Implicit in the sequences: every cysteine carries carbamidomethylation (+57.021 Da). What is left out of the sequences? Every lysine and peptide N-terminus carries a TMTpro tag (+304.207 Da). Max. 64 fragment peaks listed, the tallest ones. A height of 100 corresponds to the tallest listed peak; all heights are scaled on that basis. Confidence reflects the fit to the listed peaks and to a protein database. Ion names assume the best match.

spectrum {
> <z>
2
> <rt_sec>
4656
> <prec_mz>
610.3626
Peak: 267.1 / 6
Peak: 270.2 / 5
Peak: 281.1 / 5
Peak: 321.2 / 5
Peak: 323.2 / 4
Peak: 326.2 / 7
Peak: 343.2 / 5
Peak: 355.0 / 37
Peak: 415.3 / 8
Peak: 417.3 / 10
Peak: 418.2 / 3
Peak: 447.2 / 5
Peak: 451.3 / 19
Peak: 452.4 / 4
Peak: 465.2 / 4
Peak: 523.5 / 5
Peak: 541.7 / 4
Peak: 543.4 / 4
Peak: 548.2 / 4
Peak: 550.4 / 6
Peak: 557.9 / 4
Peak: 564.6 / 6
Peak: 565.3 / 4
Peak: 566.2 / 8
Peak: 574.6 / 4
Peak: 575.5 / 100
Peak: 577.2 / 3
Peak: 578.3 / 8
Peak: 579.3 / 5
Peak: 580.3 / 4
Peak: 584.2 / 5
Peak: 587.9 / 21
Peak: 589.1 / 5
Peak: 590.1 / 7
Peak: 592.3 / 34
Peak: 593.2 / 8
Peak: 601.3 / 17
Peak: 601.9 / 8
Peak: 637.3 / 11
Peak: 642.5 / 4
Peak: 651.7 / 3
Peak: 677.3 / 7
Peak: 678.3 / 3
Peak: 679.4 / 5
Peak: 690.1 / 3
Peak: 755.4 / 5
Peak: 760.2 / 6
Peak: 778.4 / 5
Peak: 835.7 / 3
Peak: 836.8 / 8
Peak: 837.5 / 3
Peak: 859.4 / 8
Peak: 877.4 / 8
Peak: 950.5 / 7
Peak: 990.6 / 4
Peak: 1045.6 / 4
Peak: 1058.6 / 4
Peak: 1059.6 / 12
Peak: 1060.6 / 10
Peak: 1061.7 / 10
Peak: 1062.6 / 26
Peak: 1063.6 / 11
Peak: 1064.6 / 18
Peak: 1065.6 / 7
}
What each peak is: y3 +PAR 343.2, y5 +TV 543.4, y7 +LV 755.4, b1 +C 465.2, b2 +L 578.3, b3 +V 677.3, b4 +T 778.4, b5 +V 877.4, b7 +PA 1045.6, y3-NH3 326.2, b5-H2O 859.4, a2 550.4, parent-H2O^2 601.3, b3 M+1 678.3
Candidate sequences:
#1 CLVTVPAR - 90%
Chemical formula: C47[13C]7H95N13[15N]2O14S | Precursor error: +2.2 ppm | Intensity explained: 16% | Bond coverage: 6 of 7 | Species: Homo sapiens | Neutral mass: 1218.711 Da | Order not shown by the fragments: P6-A7

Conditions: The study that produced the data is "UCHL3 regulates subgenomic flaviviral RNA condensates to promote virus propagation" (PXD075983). Sample: Homo sapiens. Recorded for this sample: strain: HEK293; material: streptavidin pulldown of cell lysate; extract: biotinylated proteins (BASU proximity labelling, streptavidin enrichment); mixed conditions: ZIKV sfRNA-BoxB or control RNA motif, Zika virus or mock infection. Proteolysis: trypsin. Acquired on Q Exactive HF with CID. Low-resolution MS/MS; allow 0.5 m/z on fragment masses.